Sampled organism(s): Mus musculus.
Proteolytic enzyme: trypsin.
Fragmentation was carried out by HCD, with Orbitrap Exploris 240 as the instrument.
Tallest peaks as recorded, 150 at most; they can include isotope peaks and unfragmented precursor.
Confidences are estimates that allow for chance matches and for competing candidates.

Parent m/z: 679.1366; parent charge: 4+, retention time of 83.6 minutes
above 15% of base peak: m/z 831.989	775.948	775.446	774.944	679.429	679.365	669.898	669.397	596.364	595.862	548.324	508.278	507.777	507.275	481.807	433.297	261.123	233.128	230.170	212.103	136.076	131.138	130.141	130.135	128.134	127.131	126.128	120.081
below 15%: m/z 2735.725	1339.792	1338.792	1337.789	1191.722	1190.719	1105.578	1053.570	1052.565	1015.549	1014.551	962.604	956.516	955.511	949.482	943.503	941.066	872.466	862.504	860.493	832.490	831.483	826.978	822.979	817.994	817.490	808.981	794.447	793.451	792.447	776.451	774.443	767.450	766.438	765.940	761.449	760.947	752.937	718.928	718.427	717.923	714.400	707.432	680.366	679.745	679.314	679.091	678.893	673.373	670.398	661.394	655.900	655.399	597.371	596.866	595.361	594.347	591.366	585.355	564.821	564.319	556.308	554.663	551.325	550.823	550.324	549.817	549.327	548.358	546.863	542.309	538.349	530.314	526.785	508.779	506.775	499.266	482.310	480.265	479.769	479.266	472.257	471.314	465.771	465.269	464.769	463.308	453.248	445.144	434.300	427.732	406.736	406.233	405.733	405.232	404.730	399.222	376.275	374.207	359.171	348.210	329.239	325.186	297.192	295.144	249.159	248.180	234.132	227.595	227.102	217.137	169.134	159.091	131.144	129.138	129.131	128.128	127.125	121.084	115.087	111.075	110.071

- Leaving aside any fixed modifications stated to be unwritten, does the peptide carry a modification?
  Reportable modification: yes; a TMT 6/10/11-plex tag on the N-terminus, a TMT 6/10/11-plex tag on K2 and a TMT 6/10/11-plex tag on K17.

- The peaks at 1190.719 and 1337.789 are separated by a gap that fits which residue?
  Difference 147.070, in line with phenylalanine (F) (residue mass 147.068).

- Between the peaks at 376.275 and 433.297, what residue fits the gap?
  With a residue mass of 57.021, glycine (G) matches the gap of 57.022.

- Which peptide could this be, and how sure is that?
  (tmt)-FK(tmt)LDLDFPNLPYLMDGK(tmt)
Confidence: confident, 99%
Other contenders: none

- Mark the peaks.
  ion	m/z
b6(2+)	595.86
b9(2+)	774.94
b9(2+) isotope	775.45
b7(2+)	669.40
y3	548.32
y2	433.30
b6(2+) isotope	596.36
b7(2+) isotope	669.90
imm. F	120.08
internal PY-CO	233.13
b9(2+) 2nd isotope	775.95
b4(2+)	481.81
reporter	130.14
reporter	131.14
reporter	127.13
internal PY	261.12
cleaved tag	230.17
reporter	126.13
b10(2+) isotope	831.99
reporter	128.13
imm. Y	136.08
reporter	130.14
internal PN	212.10
reporter	127.13
y1	376.28
b7(2+) 2nd isotope	670.40
b10(2+)	831.48
reporter	129.14
reporter	129.13
reporter	128.13
y5	792.45
b6	1190.72
reporter	131.14
b6(2+) 2nd isotope	596.87
y7	1052.57
y3 isotope	549.33
b7	1337.79
b8(2+)	717.92
b4(2+) isotope	482.31
internal LPY	374.21
y2 isotope	434.30
y6	955.51
b10(2+) 2nd isotope	832.49
y5-H2O	774.44
b9(2+) 3rd isotope	776.45
b9-H2O(2+)	765.94
internal PNL	325.19
b4	962.60
b6 isotope	1191.72
y5 isotope	793.45
b5(2+)	538.35
y5 2nd isotope	794.45
b7 isotope	1338.79
b8(2+) isotope	718.43
y7(2+)	526.79
b10-NH3(2+)	822.98
internal PY-CO isotope	234.13
imm. F isotope	121.08
b9-H2O(2+) isotope	766.44
y7 isotope	1053.57
internal FPN	359.17
b7 2nd isotope	1339.79
b6(2+) 3rd isotope	597.37
internal FPNL	472.26
y6 isotope	956.52
b8(2+) 2nd isotope	718.93
y3-H2O	530.31

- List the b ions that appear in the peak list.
  b4, b5, b6, b7, b8, b9 and b10.

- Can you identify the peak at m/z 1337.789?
  m/z 1337.789 is labelled b7, which refers to the first 7 residues (FKLDLDF), charge 1+.

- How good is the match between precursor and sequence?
  With a calculated m/z of 679.1365, the error comes to +0.1 ppm.